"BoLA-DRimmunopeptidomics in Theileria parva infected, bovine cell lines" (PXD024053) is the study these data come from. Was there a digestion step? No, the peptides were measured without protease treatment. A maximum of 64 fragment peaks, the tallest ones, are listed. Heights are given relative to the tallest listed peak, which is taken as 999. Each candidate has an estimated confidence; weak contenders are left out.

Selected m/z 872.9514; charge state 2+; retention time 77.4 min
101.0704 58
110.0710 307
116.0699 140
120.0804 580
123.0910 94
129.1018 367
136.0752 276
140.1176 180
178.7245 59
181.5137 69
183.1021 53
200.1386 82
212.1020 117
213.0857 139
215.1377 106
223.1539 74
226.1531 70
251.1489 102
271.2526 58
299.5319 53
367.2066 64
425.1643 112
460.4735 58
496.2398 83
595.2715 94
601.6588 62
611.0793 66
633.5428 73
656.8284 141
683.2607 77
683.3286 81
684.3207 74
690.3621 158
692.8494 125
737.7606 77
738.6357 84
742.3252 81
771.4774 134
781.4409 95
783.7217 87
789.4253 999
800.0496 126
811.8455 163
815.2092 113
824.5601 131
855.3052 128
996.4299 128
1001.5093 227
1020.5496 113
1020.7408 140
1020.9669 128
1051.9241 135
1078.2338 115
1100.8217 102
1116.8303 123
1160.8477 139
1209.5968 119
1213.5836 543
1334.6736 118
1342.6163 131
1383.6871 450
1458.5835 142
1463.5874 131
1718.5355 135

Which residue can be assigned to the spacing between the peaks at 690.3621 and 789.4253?
Measured gap 99.0632 versus residue mass 99.0684: a match to valine (V).

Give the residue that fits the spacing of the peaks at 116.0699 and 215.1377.
A difference of 99.0678 is observed; it matches valine (V), residue mass 99.0684.

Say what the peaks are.
116.0699 [y1], 215.1377 [y2], 251.1489 [b2], 690.3621 [b5], 789.4253 [b6], 1001.5093 [b8], 1213.5836 [b10], 656.8284 [b11²⁺], 1383.6871 [b12], 223.1539 [a2], 213.0857 [PD internal], 425.1643 [PDPD internal], 595.2715 [PDPDVA internal], 110.0710 [imm. H], 120.0804 [imm. F], 136.0752 [imm. Y]

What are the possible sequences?
HIYIYVPDPDVAFVP (prob. 99%)

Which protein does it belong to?
Platelet-derived growth factor receptor alpha (PDGFRA, A0A3Q1ME99), residues 116 to 130.

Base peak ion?
The signal at m/z 789.4253 corresponds to b6, namely the first 6 residues (HIYIYV), charge 1+.